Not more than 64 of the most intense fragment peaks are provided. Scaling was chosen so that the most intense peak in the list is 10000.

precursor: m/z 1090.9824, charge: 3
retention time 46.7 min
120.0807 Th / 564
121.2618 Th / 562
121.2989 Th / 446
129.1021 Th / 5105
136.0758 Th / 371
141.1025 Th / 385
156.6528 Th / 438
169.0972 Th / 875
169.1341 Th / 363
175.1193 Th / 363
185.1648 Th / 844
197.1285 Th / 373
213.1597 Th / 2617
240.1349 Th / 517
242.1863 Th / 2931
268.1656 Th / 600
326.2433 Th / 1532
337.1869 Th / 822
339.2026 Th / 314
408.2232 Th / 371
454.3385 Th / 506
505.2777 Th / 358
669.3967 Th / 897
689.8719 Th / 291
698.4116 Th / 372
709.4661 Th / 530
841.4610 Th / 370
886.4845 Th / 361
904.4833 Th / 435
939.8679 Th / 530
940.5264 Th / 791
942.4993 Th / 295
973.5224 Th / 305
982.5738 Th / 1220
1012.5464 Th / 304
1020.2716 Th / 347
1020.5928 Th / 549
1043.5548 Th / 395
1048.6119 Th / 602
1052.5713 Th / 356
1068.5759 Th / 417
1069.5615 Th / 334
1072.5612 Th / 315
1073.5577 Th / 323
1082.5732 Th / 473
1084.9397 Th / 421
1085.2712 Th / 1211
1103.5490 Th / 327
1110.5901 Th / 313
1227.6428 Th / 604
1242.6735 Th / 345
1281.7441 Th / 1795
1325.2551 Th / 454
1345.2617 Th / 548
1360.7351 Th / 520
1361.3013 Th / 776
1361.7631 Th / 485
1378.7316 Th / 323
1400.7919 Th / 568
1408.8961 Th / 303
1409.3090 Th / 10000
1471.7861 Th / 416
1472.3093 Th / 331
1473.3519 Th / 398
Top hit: VLLKPASPGTGLIAGNTIRAVLEAAGVRDIVAK, 60%
Observed mass: 3269.925 Da
Interpreted peaks: 1409.3090 is y29++, 129.1021 is y1-H2O+, 213.1597 is b2+, 1281.7441 is y26++, 326.2433 is b3+, 982.5738 is y10-NH3+, 185.1648 is a2+, 1400.7919 is y29-NH3++, 709.4661 is b7+, 454.3385 is b4+, 1325.2551 is y27++, 1473.3519 is y30++

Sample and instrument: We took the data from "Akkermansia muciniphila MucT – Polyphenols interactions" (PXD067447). Organism: Akkermansia muciniphila ATCC BAA-835. Sample details: strain: MucT (ATCC BAA-835); material: cells; medium: basal medium; treatment: vehicle control; time: 21 h. The sample was digested using trypsin. Fragment spectra were generated by HCD and measured on Orbitrap Exploris 480.